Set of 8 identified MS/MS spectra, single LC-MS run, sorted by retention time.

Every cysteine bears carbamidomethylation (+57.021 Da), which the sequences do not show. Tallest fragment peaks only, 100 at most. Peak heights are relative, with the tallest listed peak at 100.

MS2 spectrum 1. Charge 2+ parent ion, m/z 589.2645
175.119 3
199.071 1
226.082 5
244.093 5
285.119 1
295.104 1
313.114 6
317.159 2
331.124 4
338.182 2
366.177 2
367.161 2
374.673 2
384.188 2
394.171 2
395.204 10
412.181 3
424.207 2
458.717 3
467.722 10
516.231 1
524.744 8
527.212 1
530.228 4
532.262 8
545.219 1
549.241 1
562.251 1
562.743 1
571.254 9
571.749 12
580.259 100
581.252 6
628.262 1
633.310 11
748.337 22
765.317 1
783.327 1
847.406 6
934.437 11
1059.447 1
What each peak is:
- 175.12: y1 +R
- 338.18: y2 +Y
- 395.20: y3 +G
- 532.26: y4 +H
- 633.31: y5 +T
- 317.16: y5(2+)
- 748.34: y6 +D
- 374.67: y6(2+)
- 847.41: y7 +V
- 424.21: y7(2+)
- 934.44: y8 +S
- 467.72: y8(2+)
- 524.74: y9(2+) +N
- 244.09: b2 +EN
- 331.12: b3 +S
- 545.22: b5 +VD
- 783.33: b7 +TH
- 458.72: y8-18(2+)
- 516.23: y9-17(2+)
- 226.08: b2-18
- 313.11: b3-18
- 412.18: b4-18
- 527.21: b5-18
- 628.26: b6-18
- 765.32: b7-18
- 580.26: parent-18(2+)
Peptide call: ENSVDTHGYR (99%)

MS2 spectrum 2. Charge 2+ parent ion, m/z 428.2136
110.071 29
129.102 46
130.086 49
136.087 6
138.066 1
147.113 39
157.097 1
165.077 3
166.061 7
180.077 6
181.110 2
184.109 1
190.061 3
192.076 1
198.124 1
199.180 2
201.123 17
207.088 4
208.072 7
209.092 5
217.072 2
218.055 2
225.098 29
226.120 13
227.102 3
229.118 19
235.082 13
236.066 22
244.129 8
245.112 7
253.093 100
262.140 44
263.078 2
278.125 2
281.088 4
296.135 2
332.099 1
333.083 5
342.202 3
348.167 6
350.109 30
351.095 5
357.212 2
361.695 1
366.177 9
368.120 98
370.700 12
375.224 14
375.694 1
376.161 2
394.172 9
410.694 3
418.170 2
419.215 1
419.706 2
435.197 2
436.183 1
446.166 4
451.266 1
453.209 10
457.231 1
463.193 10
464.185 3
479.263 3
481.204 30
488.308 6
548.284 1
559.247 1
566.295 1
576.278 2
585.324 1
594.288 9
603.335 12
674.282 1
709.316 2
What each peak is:
- 147.11: y1 +K
- 262.14: y2 +D
- 375.22: y3 +L
- 488.31: y4 +L
- 603.34: y5 +D
- 370.70: y6(2+) +H
- 253.09: b2 +DH
- 368.12: b3 +D
- 481.20: b4 +L
- 594.29: b5 +L
- 709.32: b6 +D
- 129.10: y1-18
- 130.09: y1-17
- 244.13: y2-18
- 245.11: y2-17
- 357.21: y3-18
- 585.32: y5-18
- 361.70: y6-18(2+)
- 235.08: b2-18
- 350.11: b3-18
- 463.19: b4-18
- 576.28: b5-18
- 225.10: a2
- 453.21: a4
- 566.30: a5
- 201.12: DL-28 internal
- 229.12: DL internal
- 342.20: DLL internal
- 366.18: HDL internal
- 457.23: DLLD internal
- 479.26: HDLL internal
- 110.07: immonium H
Peptide call: DHDLLDK (99%)

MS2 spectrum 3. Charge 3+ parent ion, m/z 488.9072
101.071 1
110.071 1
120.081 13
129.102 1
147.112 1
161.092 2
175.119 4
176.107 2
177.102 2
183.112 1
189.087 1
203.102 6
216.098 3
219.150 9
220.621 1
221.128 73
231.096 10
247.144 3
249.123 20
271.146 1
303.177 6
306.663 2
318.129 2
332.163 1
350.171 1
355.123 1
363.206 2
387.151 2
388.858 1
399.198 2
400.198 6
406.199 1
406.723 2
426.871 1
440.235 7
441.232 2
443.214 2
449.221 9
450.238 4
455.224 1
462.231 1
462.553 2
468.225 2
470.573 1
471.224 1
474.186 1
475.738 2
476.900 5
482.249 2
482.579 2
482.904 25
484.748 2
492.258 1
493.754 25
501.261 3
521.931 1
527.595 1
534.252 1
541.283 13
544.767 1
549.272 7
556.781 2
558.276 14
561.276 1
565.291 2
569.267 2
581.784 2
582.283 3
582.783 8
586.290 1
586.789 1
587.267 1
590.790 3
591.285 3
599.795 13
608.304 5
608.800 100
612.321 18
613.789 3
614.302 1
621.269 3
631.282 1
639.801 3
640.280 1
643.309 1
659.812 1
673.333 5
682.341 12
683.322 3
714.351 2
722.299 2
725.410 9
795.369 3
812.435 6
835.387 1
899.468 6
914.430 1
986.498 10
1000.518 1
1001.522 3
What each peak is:
- 175.12: y1 +R
- 303.18: y2 +Q
- 440.24: y3 +H
- 220.62: y3(2+)
- 541.28: y4 +T
- 271.15: y4(2+)
- 612.32: y5 +A
- 306.66: y5(2+)
- 725.41: y6 +L
- 363.21: y6(2+)
- 812.44: y7 +S
- 406.72: y7(2+)
- 899.47: y8 +S
- 450.24: y8(2+)
- 986.50: y9 +S
- 493.75: y9(2+)
- 558.28: y10(2+) +E
- 608.80: y11(2+) +T
- 406.20: y11(3+)
- 455.22: y12(3+) +F
- 249.12: b2 +TF
- 350.17: b3 +T
- 441.23: y8-18(2+)
- 484.75: y9-18(2+)
- 549.27: y10-18(2+)
- 599.80: y11-18(2+)
- 673.33: y12-18(2+)
- 332.16: b3-18
- 722.30: b7-18
- 835.39: b8-18
- 221.13: a2
- 482.90: parent-18(3+)
- 203.10: TE-28 internal
- 231.10: TE internal
- 318.13: TES internal
- 101.07: immonium Q
- 110.07: immonium H
- 120.08: immonium F
Peptide call: TFTESSSLATHQR (99%)

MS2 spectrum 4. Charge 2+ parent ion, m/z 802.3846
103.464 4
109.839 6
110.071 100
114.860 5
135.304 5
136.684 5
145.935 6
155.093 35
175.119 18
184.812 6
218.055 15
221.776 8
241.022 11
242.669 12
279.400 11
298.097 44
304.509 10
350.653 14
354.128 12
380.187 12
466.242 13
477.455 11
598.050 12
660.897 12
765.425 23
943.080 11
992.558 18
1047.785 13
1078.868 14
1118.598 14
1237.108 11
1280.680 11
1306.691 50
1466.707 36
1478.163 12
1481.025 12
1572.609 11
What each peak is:
- 175.12: y1 +R
- 466.24: y3 +QY
- 765.43: y6 +TVV
- 992.56: y8 +NL
- 1466.71: y12
- 298.10: b2 +HC
- 110.07: immonium H
Peptide call: HCGEQNLTVVQYR (99%)

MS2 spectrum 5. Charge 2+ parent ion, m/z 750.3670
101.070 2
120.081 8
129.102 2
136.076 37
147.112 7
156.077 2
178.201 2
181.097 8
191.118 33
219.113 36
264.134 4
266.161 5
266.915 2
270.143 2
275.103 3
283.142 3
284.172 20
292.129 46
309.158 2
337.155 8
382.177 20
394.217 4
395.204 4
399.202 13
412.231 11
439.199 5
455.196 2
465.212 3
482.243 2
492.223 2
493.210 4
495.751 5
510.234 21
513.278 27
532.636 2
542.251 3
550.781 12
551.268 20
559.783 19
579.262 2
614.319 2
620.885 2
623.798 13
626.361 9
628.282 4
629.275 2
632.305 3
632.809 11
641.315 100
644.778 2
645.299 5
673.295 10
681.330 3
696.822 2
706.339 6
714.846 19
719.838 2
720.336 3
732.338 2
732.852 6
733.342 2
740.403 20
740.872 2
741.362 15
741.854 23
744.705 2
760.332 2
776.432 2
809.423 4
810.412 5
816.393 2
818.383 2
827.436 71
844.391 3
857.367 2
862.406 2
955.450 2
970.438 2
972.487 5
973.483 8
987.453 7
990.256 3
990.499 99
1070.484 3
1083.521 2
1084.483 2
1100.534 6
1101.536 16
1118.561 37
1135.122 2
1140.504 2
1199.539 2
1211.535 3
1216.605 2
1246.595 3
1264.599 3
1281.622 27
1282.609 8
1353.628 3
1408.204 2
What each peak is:
- 147.11: y1 +K
- 284.17: y2 +H
- 412.23: y3 +Q
- 513.28: y4 +T
- 626.36: y5 +L
- 740.40: y6 +N
- 827.44: y7 +S
- 990.50: y8 +Y
- 495.75: y8(2+)
- 1118.56: y9 +Q
- 559.78: y9(2+)
- 1281.62: y10 +Y
- 641.32: y10(2+)
- 714.85: y11(2+) +F
- 219.11: b2 +AF
- 382.18: b3 +Y
- 510.23: b4 +Q
- 673.30: b5 +Y
- 760.33: b6 +S
- 987.45: b8 +NL
- 1353.63: b11 +TQH
- 129.10: y1-18
- 266.16: y2-18
- 394.22: y3-18
- 395.20: y3-17
- 809.42: y7-18
- 810.41: y7-17
- 972.49: y8-18
- 973.48: y8-17
- 1101.54: y9-17
- 550.78: y9-18(2+)
- 551.27: y9-17(2+)
- 1264.60: y10-17
- 632.31: y10-18(2+)
- 632.81: y10-17(2+)
- 706.34: y11-17(2+)
- 492.22: b4-18
- 493.21: b4-17
- 970.44: b8-17
- 1070.48: b9-18
- 1199.54: b10-17
- 191.12: a2
- 482.24: a4
- 645.30: a5
- 732.34: a6
- 741.36: parent-18(2+)
- 741.85: parent-17(2+)
- 264.13: YQ-28 internal
- 292.13: YQ internal
- 439.20: FYQ internal
- 101.07: immonium Q
- 120.08: immonium F
- 136.08: immonium Y
Peptide call: AFYQYSNLTQHK (99%)

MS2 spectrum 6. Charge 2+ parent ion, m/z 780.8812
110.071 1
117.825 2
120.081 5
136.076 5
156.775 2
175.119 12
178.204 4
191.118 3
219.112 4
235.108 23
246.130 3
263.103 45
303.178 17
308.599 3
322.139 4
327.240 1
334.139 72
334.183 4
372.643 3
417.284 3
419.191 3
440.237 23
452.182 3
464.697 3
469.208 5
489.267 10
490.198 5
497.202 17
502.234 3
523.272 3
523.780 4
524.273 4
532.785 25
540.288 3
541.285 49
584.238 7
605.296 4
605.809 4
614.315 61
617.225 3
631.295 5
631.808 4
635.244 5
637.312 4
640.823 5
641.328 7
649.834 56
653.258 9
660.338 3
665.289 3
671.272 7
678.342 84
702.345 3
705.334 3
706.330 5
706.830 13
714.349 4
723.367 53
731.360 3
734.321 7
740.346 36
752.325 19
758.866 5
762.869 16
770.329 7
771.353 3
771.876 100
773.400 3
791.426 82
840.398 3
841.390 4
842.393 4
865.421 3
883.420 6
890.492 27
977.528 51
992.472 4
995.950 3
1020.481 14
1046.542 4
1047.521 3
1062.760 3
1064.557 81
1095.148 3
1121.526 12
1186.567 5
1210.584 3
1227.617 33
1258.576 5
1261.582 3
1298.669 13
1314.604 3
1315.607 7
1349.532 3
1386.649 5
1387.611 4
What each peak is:
- 175.12: y1 +R
- 303.18: y2 +Q
- 440.24: y3 +H
- 541.29: y4 +T
- 678.34: y5 +H
- 791.43: y6 +L
- 890.49: y7 +V
- 977.53: y8 +S
- 489.27: y8(2+)
- 1064.56: y9 +S
- 532.79: y9(2+)
- 1227.62: y10 +Y
- 614.32: y10(2+)
- 1298.67: y11 +A
- 649.83: y11(2+)
- 723.37: y12(2+) +F
- 263.10: b2 +DF
- 334.14: b3 +A
- 497.20: b4 +Y
- 584.24: b5 +S
- 671.27: b6 +S
- 770.33: b7 +V
- 883.42: b8 +L
- 1020.48: b9 +H
- 1121.53: b10 +T
- 1258.58: b11 +H
- 1386.65: b12 +Q
- 523.27: y4-18
- 660.34: y5-18
- 1046.54: y9-18
- 523.78: y9-18(2+)
- 524.27: y9-17(2+)
- 640.82: y11-18(2+)
- 653.26: b6-18
- 752.33: b7-18
- 235.11: a2
- 469.21: a4
- 771.88: parent-18(2+)
- 191.12: FA-28 internal
- 219.11: FA internal
- 322.14: AYS internal
- 110.07: immonium H
- 120.08: immonium F
- 136.08: immonium Y
- 641.33: y11-18(2+) isotope
Peptide call: DFAYSSVLHTHQR (99%)

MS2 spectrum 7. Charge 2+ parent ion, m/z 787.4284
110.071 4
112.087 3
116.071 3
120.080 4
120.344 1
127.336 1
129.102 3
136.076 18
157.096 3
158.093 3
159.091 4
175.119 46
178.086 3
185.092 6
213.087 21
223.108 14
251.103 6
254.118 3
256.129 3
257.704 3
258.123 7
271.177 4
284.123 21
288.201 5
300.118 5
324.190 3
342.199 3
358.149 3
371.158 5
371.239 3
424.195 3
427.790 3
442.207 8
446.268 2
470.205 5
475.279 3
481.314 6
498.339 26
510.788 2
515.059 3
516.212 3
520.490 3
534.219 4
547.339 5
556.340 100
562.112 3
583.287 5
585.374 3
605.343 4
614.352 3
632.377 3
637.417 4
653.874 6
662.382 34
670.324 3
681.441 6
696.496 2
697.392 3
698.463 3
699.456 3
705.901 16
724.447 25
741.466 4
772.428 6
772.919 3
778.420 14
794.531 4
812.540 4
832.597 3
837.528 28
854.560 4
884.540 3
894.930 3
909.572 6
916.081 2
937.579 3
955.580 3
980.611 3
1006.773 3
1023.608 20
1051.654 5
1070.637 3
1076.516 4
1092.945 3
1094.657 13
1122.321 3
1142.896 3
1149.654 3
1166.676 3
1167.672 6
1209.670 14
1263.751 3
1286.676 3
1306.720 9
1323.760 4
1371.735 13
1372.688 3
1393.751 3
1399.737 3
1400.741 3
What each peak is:
- 175.12: y1 +R
- 288.20: y2 +L
- 498.34: y4 +PL
- 741.47: y6 +SR
- 371.24: y6(2+)
- 854.56: y7 +L
- 556.34: y9(2+) +AW
- 1323.76: y11 +PD
- 662.38: y11(2+)
- 705.90: y12(2+) +S
- 251.10: b2 +YS
- 534.22: b5 +PDA
- 1076.52: b9
- 1399.74: b12 +PLL
- 158.09: y1-17
- 271.18: y2-17
- 481.31: y4-17
- 637.42: y5-17
- 724.45: y6-17
- 837.53: y7-17
- 1023.61: y8-17
- 1094.66: y9-17
- 547.34: y9-18(2+)
- 1209.67: y10-17
- 605.34: y10-17(2+)
- 1306.72: y11-17
- 653.87: y11-17(2+)
- 1393.75: y12-17
- 697.39: y12-17(2+)
- 516.21: b5-18
- 223.11: a2
- 1371.74: a12
- 778.42: parent-18(2+)
- 157.10: SP-28 internal
- 185.09: SP internal
- 213.09: PD internal
- 258.12: AW internal
- 284.12: PDA internal
- 300.12: SPD internal
- 371.16: SPDA internal
- 470.21: PDAW internal
- 583.29: PDAWL internal
- 670.32: PDAWLS internal
- 112.09: immonium R-17
- 136.08: immonium Y
- 159.09: immonium W
- 1400.74: b12 isotope
Peptide call: YSPDAWLSRPLLR (99%)

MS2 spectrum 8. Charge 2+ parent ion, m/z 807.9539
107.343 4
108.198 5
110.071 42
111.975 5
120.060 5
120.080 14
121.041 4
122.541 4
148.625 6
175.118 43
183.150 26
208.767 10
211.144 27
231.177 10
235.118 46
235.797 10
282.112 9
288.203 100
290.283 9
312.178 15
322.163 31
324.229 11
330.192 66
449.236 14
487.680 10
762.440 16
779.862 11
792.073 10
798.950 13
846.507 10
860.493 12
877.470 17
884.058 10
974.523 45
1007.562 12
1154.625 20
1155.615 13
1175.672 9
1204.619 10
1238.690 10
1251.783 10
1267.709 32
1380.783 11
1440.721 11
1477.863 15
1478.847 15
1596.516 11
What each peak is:
- 175.12: y1 +R
- 288.20: y2 +I
- 860.49: y8
- 1007.56: y9 +F
- 1154.63: y10 +F
- 1267.71: y11 +I
- 1380.78: y12 +I
- 1477.86: y13 +P
- 235.12: b2 +HP
- 330.19: b3-18
- 798.95: parent-18(2+)
- 183.15: PI-28 internal
- 211.14: PI internal
- 324.23: PII internal
- 110.07: immonium H
- 120.08: immonium F
Peptide call: HPIIFFSGLISDIR (99%)

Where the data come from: Recorded for this sample: run type: standard. For these spectra the fragmentation method was HCD. The peptides are synthetic standards.